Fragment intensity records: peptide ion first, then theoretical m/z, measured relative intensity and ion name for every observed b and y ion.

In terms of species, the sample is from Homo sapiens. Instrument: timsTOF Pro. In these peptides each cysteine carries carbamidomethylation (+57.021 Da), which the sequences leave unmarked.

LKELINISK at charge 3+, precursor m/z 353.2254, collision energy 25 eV
234.145(73) "y(2)"
242.186(64) "b(2)"
347.229(85) "y(3)"
371.229(100) "b(3)"
461.272(88) "y(4)"
472.792(91) "y(8)^2"
484.313(48) "b(4)"
574.356(55) "y(5)"
597.397(16) "b(5)"
687.440(26) "y(6)"

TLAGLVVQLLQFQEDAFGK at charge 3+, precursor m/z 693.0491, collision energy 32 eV
456.282(100) "b(5)"
555.350(23) "b(6)"
782.477(88) "b(8)"
941.436(21) "y(8)"
1182.579(60) "y(10)"

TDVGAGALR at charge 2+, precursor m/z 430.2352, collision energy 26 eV
288.203(22) "y(2)"
416.262(19) "y(4)"
487.299(28) "y(5)"
501.230(23) "b(6)"
544.320(100) "y(6)"
643.389(43) "y(7)"
758.416(8) "y(8)"

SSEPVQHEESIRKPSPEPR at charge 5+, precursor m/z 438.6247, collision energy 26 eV
272.172(85) "y(2)"
401.214(65) "y(3)"
498.267(94) "y(4)"
500.235(70) "b(5)"
540.320(100) "y(9)^2"
585.299(68) "y(5)"
648.357(68) "y(11)^2"
682.352(86) "y(6)"
712.878(88) "y(12)^2"
781.408(89) "y(13)^2"
810.447(46) "y(7)"

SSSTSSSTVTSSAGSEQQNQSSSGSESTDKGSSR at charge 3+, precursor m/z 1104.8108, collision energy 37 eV
363.151(86) "b(4)"
450.183(96) "b(5)"
534.299(92) "y(5)"
642.787(60) "y(13)^2"
725.295(53) "b(8)"
824.363(41) "b(9)"
837.406(84) "y(8)"
1012.443(44) "b(11)"
1099.475(100) "b(12)"
1107.479(70) "y(22)^2"
1110.502(10) "y(11)"
1170.512(8) "b(13)"
1245.035(93) "y(25)^2"
1571.667(56) "b(17)"
1613.700(55) "y(16)"

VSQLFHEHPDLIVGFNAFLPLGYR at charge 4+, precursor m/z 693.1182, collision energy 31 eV
303.174(100) "y(5)^2"
338.182(41) "y(2)"
395.204(26) "y(3)"
508.288(32) "y(4)"
595.783(54) "b(10)^2"
605.341(35) "y(5)"
718.425(44) "y(6)"
786.912(51) "b(14)^2"
860.446(49) "b(15)^2"
865.493(47) "y(7)"
952.986(35) "b(17)^2"

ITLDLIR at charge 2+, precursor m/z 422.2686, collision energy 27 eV
288.203(35) "y(2)"
401.287(39) "y(3)"
443.250(32) "b(4)"
516.314(19) "y(4)"
629.398(60) "y(5)"
730.446(100) "y(6)"

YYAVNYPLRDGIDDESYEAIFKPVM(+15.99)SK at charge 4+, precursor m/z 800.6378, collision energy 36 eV
327.134(79) "b(2)"
381.180(54) "y(3)"
398.171(70) "b(3)"
483.278(81) "y(8)^2"
577.301(66) "y(5)"
628.309(68) "b(10)^2"
705.396(60) "y(6)"
852.465(100) "y(7)"
965.549(47) "y(8)"

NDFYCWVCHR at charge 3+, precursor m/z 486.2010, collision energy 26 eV
286.142(91) "y(4)^2"
312.178(35) "y(2)"
379.182(77) "y(5)^2"
459.197(100) "y(6)^2"
472.209(98) "y(3)"
571.277(81) "y(4)"
614.263(75) "y(8)^2"
671.776(45) "y(9)^2"
757.356(70) "y(5)"
917.387(96) "y(6)"
1080.450(31) "y(7)"

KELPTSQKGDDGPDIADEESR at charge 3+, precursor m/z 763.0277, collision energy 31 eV
262.151(68) "y(2)"
371.229(18) "b(3)"
391.194(54) "y(3)"
468.282(15) "b(4)"
516.236(72) "y(9)^2"
520.236(100) "y(4)"
600.299(46) "b(11)^2"
635.263(38) "y(5)"
706.300(76) "y(6)"
791.391(71) "b(15)^2"
934.411(21) "y(8)"
958.927(54) "y(18)^2"
1013.466(61) "b(19)^2"
1015.469(59) "y(19)^2"
1079.990(79) "y(20)^2"
1088.485(62) "y(10)"
1203.512(44) "y(11)"

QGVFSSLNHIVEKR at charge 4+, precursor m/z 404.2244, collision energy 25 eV
285.156(58) "b(3)"
303.214(43) "y(2)"
391.238(100) "y(6)^2"
432.257(18) "y(3)"
448.259(47) "y(7)^2"
504.801(37) "y(8)^2"
531.325(49) "y(4)"
644.409(66) "y(5)"
781.468(42) "y(6)"
895.511(21) "y(7)"

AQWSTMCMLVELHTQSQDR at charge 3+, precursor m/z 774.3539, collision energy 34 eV
386.182(52) "b(3)"
492.746(44) "y(8)^2"
705.302(80) "b(6)"
728.864(62) "y(12)^2"
734.343(58) "y(6)"
808.880(74) "y(13)^2"
871.402(81) "y(7)"
924.924(80) "y(15)^2"
968.440(83) "y(16)^2"
984.486(27) "y(8)"
1061.479(100) "y(17)^2"

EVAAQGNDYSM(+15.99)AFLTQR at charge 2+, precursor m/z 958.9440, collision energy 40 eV
300.155(47) "b(3)"
303.178(62) "y(2)"
371.193(63) "b(4)"
404.225(58) "y(3)"
499.251(87) "b(5)"
517.309(43) "y(4)"
556.273(45) "b(6)"
664.378(37) "y(5)"
670.315(34) "b(7)"
735.415(23) "y(6)"
882.450(21) "y(7)"
948.406(68) "b(9)"
969.482(37) "y(8)"
1132.546(7) "y(9)"
1247.573(36) "y(10)"
1361.615(42) "y(11)"
1418.637(100) "y(12)"
1546.695(43) "y(13)"
1617.733(29) "y(14)"